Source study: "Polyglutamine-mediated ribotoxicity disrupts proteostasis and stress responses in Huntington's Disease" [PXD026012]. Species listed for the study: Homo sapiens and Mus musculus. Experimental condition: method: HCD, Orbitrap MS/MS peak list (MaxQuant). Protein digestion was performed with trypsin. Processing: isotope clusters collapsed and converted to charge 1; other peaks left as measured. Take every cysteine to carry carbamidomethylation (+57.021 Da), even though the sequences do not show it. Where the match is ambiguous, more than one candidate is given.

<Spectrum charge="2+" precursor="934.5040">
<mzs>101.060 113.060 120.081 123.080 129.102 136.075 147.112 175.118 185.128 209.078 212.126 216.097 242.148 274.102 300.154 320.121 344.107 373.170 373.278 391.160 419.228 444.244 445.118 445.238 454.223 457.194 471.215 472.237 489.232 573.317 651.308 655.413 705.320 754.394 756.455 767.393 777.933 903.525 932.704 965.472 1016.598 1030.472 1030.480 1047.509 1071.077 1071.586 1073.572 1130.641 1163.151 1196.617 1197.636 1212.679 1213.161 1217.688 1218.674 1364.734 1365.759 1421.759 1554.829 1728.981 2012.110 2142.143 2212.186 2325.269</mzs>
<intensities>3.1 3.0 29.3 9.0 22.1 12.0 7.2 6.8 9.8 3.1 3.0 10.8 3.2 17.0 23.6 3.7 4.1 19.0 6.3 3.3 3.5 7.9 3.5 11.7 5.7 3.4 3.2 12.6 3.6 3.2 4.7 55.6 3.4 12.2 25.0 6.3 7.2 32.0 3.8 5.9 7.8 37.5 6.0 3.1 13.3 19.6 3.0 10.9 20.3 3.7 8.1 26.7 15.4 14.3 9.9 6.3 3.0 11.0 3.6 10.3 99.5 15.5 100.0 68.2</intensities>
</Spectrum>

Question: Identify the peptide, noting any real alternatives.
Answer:
1. IADFGFSNLFTPGQLLK - 0.99

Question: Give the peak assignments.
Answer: 120.081 imm F | 129.102 y1-18 | 147.112 y1 | 185.128 b2 | 300.154 b3 | 320.121 DFG internal | 373.278 y3 | 391.160 ADFG internal | 651.308 b6 | 655.413 y6 | 756.455 y7 | 903.525 y8 | 965.472 b9 | 1016.598 y9 | 1130.641 y10 | 1217.688 y11 | 1364.734 y12 | 1421.759 y13

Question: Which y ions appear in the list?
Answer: y1, y3, y6, y7, y8, y9, y10, y11, y12 and y13.

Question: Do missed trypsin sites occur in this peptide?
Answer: Zero.